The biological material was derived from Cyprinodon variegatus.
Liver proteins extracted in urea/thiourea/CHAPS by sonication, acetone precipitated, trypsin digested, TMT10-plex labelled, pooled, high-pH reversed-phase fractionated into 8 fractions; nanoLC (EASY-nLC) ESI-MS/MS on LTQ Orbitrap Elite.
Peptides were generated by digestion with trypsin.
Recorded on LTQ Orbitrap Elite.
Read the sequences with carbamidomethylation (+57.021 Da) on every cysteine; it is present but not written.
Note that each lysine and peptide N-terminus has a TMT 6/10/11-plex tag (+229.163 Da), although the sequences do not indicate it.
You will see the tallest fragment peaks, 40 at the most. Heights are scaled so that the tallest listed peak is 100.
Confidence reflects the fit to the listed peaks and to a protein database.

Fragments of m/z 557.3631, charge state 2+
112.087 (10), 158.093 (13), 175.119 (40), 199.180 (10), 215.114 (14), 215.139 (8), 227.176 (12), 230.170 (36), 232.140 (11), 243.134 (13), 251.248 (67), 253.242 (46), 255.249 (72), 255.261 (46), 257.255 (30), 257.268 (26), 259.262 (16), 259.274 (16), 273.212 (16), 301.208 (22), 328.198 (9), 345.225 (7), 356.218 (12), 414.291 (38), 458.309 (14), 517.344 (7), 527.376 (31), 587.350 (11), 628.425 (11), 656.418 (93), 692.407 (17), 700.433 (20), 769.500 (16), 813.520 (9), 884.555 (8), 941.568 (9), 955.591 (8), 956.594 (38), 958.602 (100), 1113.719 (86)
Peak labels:
m/z 112.087: Imm-R-NH3
m/z 158.093: y1-NH3
m/z 175.119: y1
m/z 215.114: y2-NH3
m/z 230.170: tag ion
m/z 232.140: y2
m/z 273.212: a1
m/z 301.208: b1
m/z 328.198: y3-NH3
m/z 345.225: y3
m/z 356.218: LIE internal
m/z 414.291: b2
m/z 458.309: y4
m/z 527.376: b3
m/z 587.350: y5
m/z 628.425: a4
m/z 656.418: b4
m/z 700.433: y6
m/z 769.500: b5
m/z 813.520: y7
m/z 1113.719: precursor
Best match: ALIEILGR
ID confidence: secure
Other possibilities: nothing close
Elemental formula: C48[13C]4H93N12[15N]O13
Theoretical neutral mass: 1112.7120 Da
Precursor mass error: -0.3 ppm
Matched intensity: 49%
Backbone bonds with an ion: 7 of 7
Protein: Hydroxyacylglutathione hydrolase, mitochondrial (A0A3Q2DMT0)
Residues: 204-211
Observed mass: 1112.712 Da
Residues the ladder does not order: none